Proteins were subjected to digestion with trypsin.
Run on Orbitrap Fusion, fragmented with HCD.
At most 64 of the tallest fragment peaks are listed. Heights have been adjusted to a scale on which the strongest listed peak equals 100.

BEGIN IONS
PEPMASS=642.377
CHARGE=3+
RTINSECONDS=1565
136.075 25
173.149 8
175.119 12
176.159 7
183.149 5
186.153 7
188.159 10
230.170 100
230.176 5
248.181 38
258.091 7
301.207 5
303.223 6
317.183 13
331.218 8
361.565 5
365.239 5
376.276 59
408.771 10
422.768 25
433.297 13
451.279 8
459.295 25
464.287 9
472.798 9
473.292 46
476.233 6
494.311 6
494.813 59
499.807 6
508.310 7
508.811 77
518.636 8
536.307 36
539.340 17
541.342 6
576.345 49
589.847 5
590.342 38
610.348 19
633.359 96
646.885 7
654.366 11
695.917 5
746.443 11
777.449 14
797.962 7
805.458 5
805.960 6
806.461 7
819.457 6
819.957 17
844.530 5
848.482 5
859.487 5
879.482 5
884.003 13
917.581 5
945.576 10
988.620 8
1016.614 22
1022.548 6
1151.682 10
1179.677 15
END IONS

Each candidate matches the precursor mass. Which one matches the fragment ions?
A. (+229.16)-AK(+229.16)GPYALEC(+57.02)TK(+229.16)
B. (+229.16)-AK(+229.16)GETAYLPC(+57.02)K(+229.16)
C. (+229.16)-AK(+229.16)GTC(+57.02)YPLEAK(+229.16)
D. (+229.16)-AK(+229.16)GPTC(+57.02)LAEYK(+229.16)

B, peptide (+229.16)-AK(+229.16)GETAYLPC(+57.02)K(+229.16). Matched b and y ion counts: 3 for A, 15 for B, 4 for C and 3 for D.

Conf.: confident
Annotation: 136.075 Imm-Y; 230.170 cleaved tag; 258.091 int PC(+57.02); 301.207 b1; 317.183 y3 2+; 376.276 y1; 422.768 b4 2+; 464.287 b5-H2O 2+; 473.292 b5 2+; 499.807 b6-H2O 2+; 508.811 b6 2+; 536.307 y2; 590.342 b7 2+; 633.359 y3; 646.885 b8 2+; 746.443 y4; 844.530 b4; 917.581 a5; 945.576 b5; 988.620 a6; 1016.614 b6; 1151.682 a7; 1179.677 b7